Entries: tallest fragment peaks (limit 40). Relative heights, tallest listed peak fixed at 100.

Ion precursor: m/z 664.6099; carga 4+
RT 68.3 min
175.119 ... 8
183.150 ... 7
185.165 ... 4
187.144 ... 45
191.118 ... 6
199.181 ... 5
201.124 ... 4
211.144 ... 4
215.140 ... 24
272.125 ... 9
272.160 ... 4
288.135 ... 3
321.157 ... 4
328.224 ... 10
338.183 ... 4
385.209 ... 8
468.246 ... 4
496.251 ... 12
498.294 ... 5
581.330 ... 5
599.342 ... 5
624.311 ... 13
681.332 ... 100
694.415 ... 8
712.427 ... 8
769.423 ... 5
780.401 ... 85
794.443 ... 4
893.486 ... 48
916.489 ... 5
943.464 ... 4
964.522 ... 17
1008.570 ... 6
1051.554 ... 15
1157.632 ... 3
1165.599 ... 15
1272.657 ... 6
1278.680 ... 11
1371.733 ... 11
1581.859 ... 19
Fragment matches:
1581.859 → y13
1371.733 → y11
385.209 → y6^2
191.118 → a2
1272.657 → y10
916.489 → y7
769.423 → y6
288.135 → b3-H2O
1157.632 → y9
Candidate sequences: {"AFSIALGNQTAPIVDQLFHVKEEK": 0.90}
Modified residues: none
Calculated monoisotopic mass: 2654.4068 Da
Backbone bonds with an ion: 6 of 23
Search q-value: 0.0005
Neutral mass: 2654.410 Da
Residues whose order the peaks leave open: A1-A11, P12-I13, Q16-L17, H19-K24

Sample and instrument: The sample: organism: Treponema phagedenis; material: cell pellet. The proteins underwent trypsin digestion. Acquisition was done on Q Exactive.